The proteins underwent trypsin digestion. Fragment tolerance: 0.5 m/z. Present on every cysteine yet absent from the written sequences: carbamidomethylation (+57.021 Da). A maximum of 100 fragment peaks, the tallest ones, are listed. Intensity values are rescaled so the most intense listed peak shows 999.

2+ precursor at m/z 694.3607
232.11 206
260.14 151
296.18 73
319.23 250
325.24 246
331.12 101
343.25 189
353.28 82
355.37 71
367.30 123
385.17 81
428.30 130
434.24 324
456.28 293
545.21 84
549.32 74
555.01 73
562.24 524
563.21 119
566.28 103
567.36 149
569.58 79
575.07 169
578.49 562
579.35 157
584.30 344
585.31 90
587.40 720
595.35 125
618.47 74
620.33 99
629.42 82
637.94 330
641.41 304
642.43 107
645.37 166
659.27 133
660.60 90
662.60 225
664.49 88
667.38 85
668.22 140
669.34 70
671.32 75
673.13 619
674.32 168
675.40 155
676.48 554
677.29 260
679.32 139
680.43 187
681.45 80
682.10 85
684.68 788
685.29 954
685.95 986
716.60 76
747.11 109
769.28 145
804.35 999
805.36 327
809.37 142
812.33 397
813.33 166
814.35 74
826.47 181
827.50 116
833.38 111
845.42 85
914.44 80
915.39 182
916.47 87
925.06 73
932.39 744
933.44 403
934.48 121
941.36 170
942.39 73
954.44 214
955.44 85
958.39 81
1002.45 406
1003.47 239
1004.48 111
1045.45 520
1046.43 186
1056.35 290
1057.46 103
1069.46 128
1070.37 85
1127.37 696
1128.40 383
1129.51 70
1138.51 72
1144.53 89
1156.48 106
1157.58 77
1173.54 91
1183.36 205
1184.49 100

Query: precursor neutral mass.
The m/z less the proton mass (1.00728), all multiplied by 2, is 1386.707 Da.

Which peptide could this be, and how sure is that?
ITQLQLEQDSGR (very high, 99%)

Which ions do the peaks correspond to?
y_2 (232.11) | y_3 (319.23) | y_4 (434.24) | y_5 (562.24) | y_7 (804.35) | y_8 (932.39) | y_9 (1045.45) | y_10 (1173.54) | y_10^2 (587.40) | y_11^2 (637.94) | b_3 (343.25) | b_4 (456.28) | b_5 (584.30) | b_7 (826.47) | b_8 (954.44) | b_9 (1069.46) | b_10 (1156.48) | y_5-NH3 (545.21) | y_8-H2O (914.44) | y_8-NH3 (915.39) | b_3-H2O (325.24) | b_5-H2O (566.28) | b_5-NH3 (567.36) | b_6-H2O (679.32) | b_7-NH3 (809.37) | b_10-H2O (1138.51) | a_4 (428.30) | precursor-H2O^2 (685.29) | y_5 M+1 (563.21) | b_5 M+1 (585.31) | y_7 M+1 (805.36) | b_7 M+1 (827.50) | y_8-NH3 M+1 (916.47) | y_8 M+1 (933.44) | b_8 M+1 (955.44) | y_9 M+1 (1046.43) | b_9 M+1 (1070.37) | b_10 M+1 (1157.58)